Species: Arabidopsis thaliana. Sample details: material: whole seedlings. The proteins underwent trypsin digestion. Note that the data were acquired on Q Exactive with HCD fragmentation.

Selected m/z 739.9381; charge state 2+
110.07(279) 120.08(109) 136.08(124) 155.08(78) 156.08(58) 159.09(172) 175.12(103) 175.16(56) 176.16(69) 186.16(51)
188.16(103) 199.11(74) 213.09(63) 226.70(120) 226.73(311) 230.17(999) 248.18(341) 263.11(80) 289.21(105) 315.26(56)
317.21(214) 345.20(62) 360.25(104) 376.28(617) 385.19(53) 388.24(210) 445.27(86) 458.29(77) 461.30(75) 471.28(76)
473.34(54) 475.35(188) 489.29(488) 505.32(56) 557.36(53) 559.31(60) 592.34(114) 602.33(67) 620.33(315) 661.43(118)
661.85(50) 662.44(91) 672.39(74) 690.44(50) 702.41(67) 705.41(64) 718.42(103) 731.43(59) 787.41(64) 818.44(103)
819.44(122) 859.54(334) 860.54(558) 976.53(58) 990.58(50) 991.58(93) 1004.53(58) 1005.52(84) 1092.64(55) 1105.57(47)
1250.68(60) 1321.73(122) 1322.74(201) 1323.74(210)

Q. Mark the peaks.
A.
159.09  imm W
230.17  cleaved tag
289.21  a1
317.21  b1
360.25  a2
376.28  y1
385.19  internal-PTW
388.24  b2
461.30  a3
471.28  b3-H2O
475.35  y2
489.29  b3
592.34  a4
602.33  b4-H2O
620.33  b4
661.43  y3
662.44  y3 iso1
731.43  precursor-NH3 2+
818.44  b6
859.54  y5
976.53  a7
990.58  y6
1004.53  b7

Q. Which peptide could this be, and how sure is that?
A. (+229.16)-SATMPTWVK(+229.16) (0.99)

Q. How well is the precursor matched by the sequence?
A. Calculation gives m/z 739.9257, hence an error of +16.7 ppm.